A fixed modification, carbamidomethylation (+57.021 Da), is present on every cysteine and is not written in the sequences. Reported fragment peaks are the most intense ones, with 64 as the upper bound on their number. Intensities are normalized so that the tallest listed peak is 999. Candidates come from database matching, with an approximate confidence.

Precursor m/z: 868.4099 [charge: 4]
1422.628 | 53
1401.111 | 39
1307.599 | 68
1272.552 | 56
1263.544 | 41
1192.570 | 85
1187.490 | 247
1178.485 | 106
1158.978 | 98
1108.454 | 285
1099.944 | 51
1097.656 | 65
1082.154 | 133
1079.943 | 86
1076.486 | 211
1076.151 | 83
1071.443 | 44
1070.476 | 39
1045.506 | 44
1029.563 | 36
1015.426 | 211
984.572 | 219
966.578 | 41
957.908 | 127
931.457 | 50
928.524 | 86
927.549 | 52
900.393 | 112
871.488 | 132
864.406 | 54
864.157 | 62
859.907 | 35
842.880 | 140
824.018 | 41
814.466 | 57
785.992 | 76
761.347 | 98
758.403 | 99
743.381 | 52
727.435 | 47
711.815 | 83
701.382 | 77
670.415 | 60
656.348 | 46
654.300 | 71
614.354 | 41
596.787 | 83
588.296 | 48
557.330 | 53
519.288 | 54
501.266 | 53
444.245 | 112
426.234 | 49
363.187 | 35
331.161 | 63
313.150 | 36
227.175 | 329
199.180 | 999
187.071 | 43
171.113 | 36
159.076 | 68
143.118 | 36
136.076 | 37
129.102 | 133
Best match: LISDKIGSLGLGTGEDDDYVDDFNSTSHRSEK (confidence 99%)
Calculated mass: 3469.6121 Da | Share of listed intensity explained: 81% | Bonds covered: 25 of 31 | Organism: Homo sapiens | Residues whose order the peaks leave open: S3-K5, S25-T26, S30-K32
Peak annotations:
129.102: y1-H2O
136.076: immonium Y
143.118: IG-CO internal
159.076: GT internal
171.113: IG internal
187.071: GE internal
199.180: a2
227.175: b2
313.150: SDK-H2O internal
331.161: SDK internal
363.187: y3
444.245: ISDK internal
519.288: y4
557.330: b5
596.787: y10++
654.300: y11++
656.348: y5
670.415: b6
711.815: y12++
727.435: b7
743.381: y6
761.347: y13++
814.466: b8
842.880: y14++
864.157: precursor-NH3++++
864.406: precursor-NH3++++ M+1
900.393: y15++
927.549: b9
931.457: y8
957.908: y16++
984.572: b10
1015.426: y17++
1045.506: y9
1079.943: y18++
1082.154: y30+++
1097.656: b11
1099.944: y19-NH3++
1108.454: y19++
1158.978: y20++
1178.485: y21-H2O++
1187.490: y21++
1192.570: y10
1263.544: y23-H2O++
1272.552: y23++
1307.599: y11
1401.111: y26++
1422.628: y12

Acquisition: Species: Homo sapiens. Proteolysis was carried out with trypsin. Fragmentation = HCD.